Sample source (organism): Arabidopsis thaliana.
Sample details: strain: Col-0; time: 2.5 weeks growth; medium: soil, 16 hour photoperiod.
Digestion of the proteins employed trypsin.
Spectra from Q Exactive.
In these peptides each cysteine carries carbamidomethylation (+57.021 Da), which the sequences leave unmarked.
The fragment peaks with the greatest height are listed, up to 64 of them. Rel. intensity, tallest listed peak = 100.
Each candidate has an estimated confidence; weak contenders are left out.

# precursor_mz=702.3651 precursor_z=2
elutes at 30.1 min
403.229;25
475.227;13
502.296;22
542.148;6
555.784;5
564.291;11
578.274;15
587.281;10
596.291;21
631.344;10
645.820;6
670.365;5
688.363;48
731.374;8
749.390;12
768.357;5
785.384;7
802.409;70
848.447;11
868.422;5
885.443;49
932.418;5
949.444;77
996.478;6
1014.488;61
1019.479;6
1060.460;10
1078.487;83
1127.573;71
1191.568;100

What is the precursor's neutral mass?
1402.716 Da, from (m/z − 1.00728) × 2.

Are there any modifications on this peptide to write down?
Yes. Modification list: oxidation on M5.

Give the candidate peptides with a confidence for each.
LVLEM[Oxidation]NGEVVER
ID confidence: 0.99
Competing matches: -

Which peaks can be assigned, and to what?
1191.568 → y10
1078.487 → y9
949.444 → y8
1127.573 → y10-CH4SO
802.409 → y7
1014.488 → y9-CH4SO
885.443 → y8-CH4SO
688.363 → y6
403.229 → y3
502.296 → y4
596.291 → y10++
475.227 → y8++
564.291 → y10-CH4SO++
1060.460 → y9-H2O
631.344 → y5
587.281 → y10-H2O++
785.384 → y7-NH3
645.820 → y11++
670.365 → y6-H2O
932.418 → y8-NH3

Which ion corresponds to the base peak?
Peak at m/z 1191.568, assigned y10: the last 10 residues (LEMNGEVVER), charge 1+.

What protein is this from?
NADH dehydrogenase [ubiquinone] iron-sulfur protein 2 (NAD7, P93306), residues 28 to 39; it is shared, with other genes numbering 2.